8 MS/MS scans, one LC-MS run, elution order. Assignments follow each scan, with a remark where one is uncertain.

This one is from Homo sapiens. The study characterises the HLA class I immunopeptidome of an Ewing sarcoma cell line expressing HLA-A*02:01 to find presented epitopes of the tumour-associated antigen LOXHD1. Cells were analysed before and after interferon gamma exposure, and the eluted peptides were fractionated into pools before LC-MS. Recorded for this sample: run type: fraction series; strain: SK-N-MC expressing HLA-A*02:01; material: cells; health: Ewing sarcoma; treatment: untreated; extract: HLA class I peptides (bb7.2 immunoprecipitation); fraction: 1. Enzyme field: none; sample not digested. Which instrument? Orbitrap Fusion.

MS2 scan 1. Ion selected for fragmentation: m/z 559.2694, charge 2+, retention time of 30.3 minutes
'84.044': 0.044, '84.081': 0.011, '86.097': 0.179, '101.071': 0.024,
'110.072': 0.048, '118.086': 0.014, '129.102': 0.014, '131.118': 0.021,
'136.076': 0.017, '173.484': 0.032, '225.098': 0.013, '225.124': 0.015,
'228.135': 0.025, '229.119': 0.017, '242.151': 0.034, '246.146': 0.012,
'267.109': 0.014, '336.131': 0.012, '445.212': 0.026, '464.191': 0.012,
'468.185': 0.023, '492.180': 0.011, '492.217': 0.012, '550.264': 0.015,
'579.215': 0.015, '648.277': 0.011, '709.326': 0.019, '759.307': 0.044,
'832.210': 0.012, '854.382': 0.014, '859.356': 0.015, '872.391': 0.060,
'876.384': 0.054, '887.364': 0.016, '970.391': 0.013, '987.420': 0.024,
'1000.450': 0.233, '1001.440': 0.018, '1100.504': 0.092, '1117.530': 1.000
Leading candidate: IQNEHSYQV
Chance of being right: 90%
Interpreted peaks:
84.044	Imm-E-H2O
86.097	Imm-L/I
101.071	Imm-Q
110.072	Imm-H
118.086	y(1)
136.076	Imm-Y
225.124	b(2)-NH3
228.135	y(2)-H2O
229.119	y(2)-NH3
242.151	b(2)
246.146	y(2)
468.185	int(NEHS)
492.217	b(8)-NH3²⁺
550.264	precursor-H2O²⁺
709.326	b(6)
854.382	b(7)-H2O
859.356	y(7)-NH3
872.391	b(7)
876.384	y(7)
987.420	y(8)-NH3
1000.450	b(8)
1117.530	precursor

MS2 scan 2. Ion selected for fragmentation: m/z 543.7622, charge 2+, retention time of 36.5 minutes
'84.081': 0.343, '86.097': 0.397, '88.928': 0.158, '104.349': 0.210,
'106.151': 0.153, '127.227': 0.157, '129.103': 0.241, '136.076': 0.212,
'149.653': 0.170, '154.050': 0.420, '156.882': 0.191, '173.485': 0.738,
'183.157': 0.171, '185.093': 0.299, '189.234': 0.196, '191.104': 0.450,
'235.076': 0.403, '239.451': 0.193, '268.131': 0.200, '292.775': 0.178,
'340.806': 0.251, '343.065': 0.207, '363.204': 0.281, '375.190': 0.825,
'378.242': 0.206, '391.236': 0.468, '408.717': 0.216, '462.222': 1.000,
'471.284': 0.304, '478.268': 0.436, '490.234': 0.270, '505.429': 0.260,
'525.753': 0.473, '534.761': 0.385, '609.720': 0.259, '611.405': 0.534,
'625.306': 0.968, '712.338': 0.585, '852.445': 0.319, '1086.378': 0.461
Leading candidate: SM(ox)PPPVSPSTA
Chance of being right: 85%
Interpreted peaks:
191.104	y(2)
235.076	b(2)
268.131	b(3)-CH4SO
375.190	y(4)
391.236	int(PPPV)
462.222	y(5)
478.268	int(PPPVS)
534.761	precursor-H2O²⁺
625.306	b(6)
712.338	b(7)
852.445	y(9)

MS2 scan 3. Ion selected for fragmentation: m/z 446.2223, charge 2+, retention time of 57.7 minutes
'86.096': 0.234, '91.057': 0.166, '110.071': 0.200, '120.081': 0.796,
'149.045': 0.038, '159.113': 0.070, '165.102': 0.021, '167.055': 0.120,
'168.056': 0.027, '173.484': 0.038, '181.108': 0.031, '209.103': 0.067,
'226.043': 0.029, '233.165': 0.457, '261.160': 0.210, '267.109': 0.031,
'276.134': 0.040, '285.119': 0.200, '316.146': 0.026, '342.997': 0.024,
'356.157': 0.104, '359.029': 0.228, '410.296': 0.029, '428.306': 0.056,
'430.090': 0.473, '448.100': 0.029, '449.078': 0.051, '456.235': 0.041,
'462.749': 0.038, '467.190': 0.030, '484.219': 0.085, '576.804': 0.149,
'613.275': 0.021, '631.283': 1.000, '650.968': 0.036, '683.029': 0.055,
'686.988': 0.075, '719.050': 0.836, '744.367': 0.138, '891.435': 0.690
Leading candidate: no confident match

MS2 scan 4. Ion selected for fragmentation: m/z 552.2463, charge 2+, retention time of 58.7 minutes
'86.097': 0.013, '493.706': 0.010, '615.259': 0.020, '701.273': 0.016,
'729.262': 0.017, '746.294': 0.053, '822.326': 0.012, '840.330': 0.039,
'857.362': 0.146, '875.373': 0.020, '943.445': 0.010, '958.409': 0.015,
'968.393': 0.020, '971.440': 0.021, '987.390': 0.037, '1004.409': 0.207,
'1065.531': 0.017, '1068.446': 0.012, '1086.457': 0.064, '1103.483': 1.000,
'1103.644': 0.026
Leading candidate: not identified

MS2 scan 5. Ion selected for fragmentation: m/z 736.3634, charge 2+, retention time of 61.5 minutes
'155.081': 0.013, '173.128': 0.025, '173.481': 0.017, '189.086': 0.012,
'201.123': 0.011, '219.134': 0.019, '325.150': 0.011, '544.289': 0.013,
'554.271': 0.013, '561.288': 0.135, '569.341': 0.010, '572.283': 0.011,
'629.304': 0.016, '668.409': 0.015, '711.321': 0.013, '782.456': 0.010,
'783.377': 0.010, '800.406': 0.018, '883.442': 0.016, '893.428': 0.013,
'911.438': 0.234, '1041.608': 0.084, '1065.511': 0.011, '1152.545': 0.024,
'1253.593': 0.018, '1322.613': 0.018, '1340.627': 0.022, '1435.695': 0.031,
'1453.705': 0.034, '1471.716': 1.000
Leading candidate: SLFSHGPGQPGSTSL
Chance of being right: 99%
Interpreted peaks:
173.128	a(2)
201.123	b(2)
219.134	y(2)
544.289	a(5)
554.271	b(5)-H2O
561.288	y(6)
572.283	b(5)
629.304	b(6)
783.377	b(8)
883.442	a(9)
893.428	b(9)-H2O
911.438	b(9)
1065.511	b(11)
1152.545	b(12)
1253.593	b(13)
1322.613	b(14)-H2O
1340.627	b(14)
1471.716	precursor

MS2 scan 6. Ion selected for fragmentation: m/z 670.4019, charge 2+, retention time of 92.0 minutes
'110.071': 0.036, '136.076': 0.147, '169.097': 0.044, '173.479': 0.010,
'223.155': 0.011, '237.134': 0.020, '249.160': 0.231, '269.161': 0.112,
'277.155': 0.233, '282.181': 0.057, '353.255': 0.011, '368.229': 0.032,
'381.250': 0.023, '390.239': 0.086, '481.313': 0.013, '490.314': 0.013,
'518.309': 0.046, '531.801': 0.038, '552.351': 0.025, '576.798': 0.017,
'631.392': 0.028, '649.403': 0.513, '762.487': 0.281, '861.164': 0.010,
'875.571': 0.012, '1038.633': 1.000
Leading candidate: TLSYLLPAIVHI
Chance of being right: 99%
Interpreted peaks:
110.071	Imm-H
136.076	Imm-Y
169.097	int(PA)
237.134	int(VH)
249.160	int(YL-CO)
269.161	y(2)
277.155	int(YL)
282.181	int(LPA)
368.229	y(3)
381.250	int(PAIV)
390.239	int(YLL)
481.313	y(4)
518.309	int(PAIVH)
552.351	y(5)
649.403	y(6)
762.487	y(7)
875.571	y(8)
1038.633	y(9)

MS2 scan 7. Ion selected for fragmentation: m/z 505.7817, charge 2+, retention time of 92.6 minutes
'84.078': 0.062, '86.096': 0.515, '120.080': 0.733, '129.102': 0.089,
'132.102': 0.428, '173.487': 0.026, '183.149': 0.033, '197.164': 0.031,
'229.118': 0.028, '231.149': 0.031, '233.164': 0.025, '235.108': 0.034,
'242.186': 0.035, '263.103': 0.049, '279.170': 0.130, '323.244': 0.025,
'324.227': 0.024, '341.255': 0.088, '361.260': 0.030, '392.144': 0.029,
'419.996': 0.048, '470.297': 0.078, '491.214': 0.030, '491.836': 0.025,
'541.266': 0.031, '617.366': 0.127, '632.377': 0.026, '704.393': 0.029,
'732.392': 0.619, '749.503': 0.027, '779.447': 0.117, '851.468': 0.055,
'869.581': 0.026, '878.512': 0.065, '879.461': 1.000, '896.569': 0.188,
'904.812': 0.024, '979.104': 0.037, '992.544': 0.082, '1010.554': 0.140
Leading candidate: KLVEFDFL
Chance of being right: 95%
Interpreted peaks:
86.096	Imm-L/I
120.080	Imm-F
132.102	y(1)
229.118	int(VE)
235.108	int(FD-CO)
242.186	b(2)
263.103	int(FD)
279.170	y(2)
323.244	b(3)-H2O
324.227	b(3)-NH3
341.255	b(3)
392.144	int(EFD)
470.297	b(4)
491.214	int(VEFD)
541.266	y(4)
617.366	b(5)
704.393	a(6)
732.392	b(6)
851.468	a(7)
879.461	b(7)
1010.554	precursor

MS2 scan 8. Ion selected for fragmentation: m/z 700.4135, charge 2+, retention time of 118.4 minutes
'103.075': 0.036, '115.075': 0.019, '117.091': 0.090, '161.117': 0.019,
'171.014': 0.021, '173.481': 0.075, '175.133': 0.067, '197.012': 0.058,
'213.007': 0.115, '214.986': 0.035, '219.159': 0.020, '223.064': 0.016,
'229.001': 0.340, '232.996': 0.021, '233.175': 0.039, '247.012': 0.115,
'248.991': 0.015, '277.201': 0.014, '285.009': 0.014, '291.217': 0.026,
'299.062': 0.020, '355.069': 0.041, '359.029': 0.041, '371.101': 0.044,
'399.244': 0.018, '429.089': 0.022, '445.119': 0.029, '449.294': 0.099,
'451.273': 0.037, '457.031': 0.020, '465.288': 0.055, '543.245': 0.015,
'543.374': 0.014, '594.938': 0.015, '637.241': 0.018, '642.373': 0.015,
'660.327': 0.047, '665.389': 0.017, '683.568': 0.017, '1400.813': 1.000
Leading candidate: no reliable match